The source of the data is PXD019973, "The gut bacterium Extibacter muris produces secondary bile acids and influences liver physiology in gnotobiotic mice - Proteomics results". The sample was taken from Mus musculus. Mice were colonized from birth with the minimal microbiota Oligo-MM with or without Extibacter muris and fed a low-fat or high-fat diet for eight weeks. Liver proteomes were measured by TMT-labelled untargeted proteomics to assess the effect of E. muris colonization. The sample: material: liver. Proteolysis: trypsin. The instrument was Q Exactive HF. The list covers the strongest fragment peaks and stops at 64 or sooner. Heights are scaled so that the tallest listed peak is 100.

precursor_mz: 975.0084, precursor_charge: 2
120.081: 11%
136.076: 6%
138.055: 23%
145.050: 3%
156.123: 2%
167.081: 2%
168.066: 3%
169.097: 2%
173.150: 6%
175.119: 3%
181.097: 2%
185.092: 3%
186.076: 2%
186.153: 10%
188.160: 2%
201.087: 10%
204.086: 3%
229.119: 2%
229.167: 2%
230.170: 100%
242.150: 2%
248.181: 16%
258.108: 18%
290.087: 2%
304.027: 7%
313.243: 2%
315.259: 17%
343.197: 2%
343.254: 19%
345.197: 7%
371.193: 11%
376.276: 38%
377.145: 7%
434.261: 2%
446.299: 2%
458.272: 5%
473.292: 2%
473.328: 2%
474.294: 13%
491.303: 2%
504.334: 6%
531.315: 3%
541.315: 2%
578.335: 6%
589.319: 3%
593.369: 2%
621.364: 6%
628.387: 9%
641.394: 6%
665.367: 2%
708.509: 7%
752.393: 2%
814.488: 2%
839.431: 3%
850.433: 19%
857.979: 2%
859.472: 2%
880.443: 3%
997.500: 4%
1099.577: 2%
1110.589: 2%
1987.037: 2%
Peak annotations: 376.276 = y1+ +K[TMT6plex]; 491.303 = y2+ +D; 578.335 = y3+ +S; 665.367 = y4+ +S; 752.393 = y5+ +S; 839.431 = y6+ +S; 1099.577 = y8+ +FL; 343.254 = b1+ +[TMT6plex]-L; 474.294 = b2+ +M; 621.364 = b3+ +F; 850.433 = b5+ +ND; 997.500 = b6+ +F; 1110.589 = b7+ +L; 473.292 = y2-H2O+; 315.259 = a1+; 446.299 = a2+; 593.369 = a3+; 377.145 = int(FND); 120.081 = F immonium; 230.170 = tag ion
What it could be:
- [TMT6plex]-LMFNDFLSSSSDK[TMT6plex] (prob. 0.99)
PTMs: a TMT 6/10/11-plex tag on the N-terminus and a TMT 6/10/11-plex tag on K13
Chemical formula: C81[13C]8H139N17[15N]2O27S
Monoisotopic mass: 1948.0018 Da
Error: +0.3 ppm
Explained intensity: 56%
Backbone bonds with an ion: 11 of 12
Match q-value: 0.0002
Organism: Mus musculus